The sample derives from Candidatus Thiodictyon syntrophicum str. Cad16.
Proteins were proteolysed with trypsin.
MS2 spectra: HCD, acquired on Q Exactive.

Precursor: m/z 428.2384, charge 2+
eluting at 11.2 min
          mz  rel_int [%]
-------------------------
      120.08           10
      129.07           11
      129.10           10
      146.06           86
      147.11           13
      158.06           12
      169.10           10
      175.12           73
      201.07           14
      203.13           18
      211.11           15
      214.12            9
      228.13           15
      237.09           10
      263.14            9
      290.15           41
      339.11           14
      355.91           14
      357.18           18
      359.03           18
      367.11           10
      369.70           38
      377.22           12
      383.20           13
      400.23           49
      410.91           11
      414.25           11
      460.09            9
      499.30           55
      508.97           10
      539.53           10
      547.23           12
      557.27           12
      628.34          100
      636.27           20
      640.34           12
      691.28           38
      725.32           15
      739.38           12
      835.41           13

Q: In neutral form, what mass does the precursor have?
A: The neutral mass is 854.462 Da, from (m/z − 1.00728) × 2.

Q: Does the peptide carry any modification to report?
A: No, nothing to report.

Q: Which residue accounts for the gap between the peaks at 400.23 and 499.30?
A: The spacing comes out at 99.07. That corresponds to valine (V), residue mass 99.07.

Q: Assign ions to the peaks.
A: 175.12 y1 | 211.11 b2-NH3 | 228.13 b2 | 357.18 b3 | 369.70 y6-H2O++ | 383.20 y3-NH3 | 400.23 y3 | 499.30 y4 | 628.34 y5 | 739.38 y6-NH3

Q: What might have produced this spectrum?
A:
1) VQEVPQR | 95%

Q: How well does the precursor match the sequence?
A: Calculation gives m/z 428.2378, hence an error of +1.4 ppm.